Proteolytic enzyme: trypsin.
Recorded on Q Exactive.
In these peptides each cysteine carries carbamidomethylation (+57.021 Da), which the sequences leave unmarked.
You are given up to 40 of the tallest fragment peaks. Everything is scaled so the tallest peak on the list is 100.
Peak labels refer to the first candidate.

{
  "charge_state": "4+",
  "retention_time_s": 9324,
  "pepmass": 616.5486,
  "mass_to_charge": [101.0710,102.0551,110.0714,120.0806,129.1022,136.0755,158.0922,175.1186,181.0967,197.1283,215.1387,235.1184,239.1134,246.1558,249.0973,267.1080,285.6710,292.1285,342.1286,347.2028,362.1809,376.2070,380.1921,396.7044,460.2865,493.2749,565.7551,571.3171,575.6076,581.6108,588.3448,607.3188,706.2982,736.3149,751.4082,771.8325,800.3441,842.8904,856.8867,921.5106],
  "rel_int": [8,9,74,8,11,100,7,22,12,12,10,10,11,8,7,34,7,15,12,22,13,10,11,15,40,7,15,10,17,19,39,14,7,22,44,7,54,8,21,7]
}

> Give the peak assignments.
175.1186 = y1+ +R, 246.1558 = y2+ +A, 347.2028 = y3+ +T, 460.2865 = y4+ +L, 588.3448 = y5+ +Q, 751.4082 = y6+ +Y, 376.2070 = y6++, 921.5106 = y8+ +GL, 267.1080 = b2+ +HE, 380.1921 = b3+ +L, 493.2749 = b4+ +I, 607.3188 = b5+ +N, 565.7551 = b9++, 736.3149 = b12++ +PED, 771.8325 = b13++ +A, 800.3441 = b14++ +G, 856.8867 = b15++ +L, 158.0922 = y1-NH3+, 571.3171 = y5-NH3+, 285.6710 = y5-H2O++, 249.0973 = b2-H2O+, 362.1809 = b3-H2O+, 239.1134 = a2+, 197.1283 = int LT-H2O, 215.1387 = int LT, 235.1184 = int PH, 292.1285 = int YQ, 342.1286 = int PED, 101.0710 = Imm-Q, 102.0551 = Imm-E, 110.0714 = Imm-H, 136.0755 = Imm-Y

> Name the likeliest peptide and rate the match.
1. HELINPHCEPEDAGLYQLTAR, very strong, 99%

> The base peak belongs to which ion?
m/z 136.0755: Imm-Y, the immonium ion of tyrosine.

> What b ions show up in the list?
b2, b3, b4, b5, b9, b12, b13, b14 and b15.

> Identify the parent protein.
Bm6219, isoform e (Bm6219, A0A1I9G7T8), residues 1330 to 1350; the same sequence is also encoded elsewhere (other genes: 4).

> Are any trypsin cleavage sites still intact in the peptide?
The peptide contains none.